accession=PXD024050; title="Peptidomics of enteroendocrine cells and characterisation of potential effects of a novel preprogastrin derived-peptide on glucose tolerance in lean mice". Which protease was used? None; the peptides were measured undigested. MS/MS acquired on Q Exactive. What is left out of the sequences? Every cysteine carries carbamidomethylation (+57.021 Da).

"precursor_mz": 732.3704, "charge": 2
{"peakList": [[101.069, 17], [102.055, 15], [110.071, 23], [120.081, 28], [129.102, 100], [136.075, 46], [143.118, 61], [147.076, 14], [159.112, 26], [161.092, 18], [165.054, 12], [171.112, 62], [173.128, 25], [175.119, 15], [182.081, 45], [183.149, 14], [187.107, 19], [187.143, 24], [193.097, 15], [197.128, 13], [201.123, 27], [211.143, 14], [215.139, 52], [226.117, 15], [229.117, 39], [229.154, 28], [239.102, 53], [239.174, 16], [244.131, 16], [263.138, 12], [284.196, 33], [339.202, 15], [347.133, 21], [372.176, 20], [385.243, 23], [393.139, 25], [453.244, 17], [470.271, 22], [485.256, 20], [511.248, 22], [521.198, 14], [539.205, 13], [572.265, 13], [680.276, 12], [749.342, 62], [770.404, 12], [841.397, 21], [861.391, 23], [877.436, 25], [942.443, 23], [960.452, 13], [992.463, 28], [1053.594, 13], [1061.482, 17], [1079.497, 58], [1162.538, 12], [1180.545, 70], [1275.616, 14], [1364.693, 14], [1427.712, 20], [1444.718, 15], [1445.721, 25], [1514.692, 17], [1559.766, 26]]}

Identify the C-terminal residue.
Tyrosine, Y.

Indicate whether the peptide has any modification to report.
No.

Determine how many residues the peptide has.
It has 14 residues.

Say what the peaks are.
immonium Q 101.069; immonium Y 136.075; a2 143.118; b2 171.112; y1 182.081; PL-CO internal 183.149; LT-CO internal 187.143; LT-H2O internal 197.128; PL internal 211.143; LT internal 215.139; y2 239.102; b3 284.196; PLQ internal 339.202; b4 385.243; y4-H2O 393.139; PLQGD internal 511.248; y5-H2O 521.198; y5 539.205; y7 749.342; y8 877.436; y9 992.463; b10 1053.594; y10-H2O 1061.482; y10 1079.497; y11-H2O 1162.538; y11 1180.545; y12-H2O 1275.616

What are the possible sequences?
GLLTSDKPLQGDGY
Estimated confidence: 0.99

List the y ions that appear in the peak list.
y1, y2, y5, y7, y8, y9, y10 and y11.

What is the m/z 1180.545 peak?
The peak at m/z 1180.545 is y11: the last 11 residues (TSDKPLQGDGY), charge 1+.

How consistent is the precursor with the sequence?
m/z calculated: 732.3725. Resulting error: -2.8 ppm.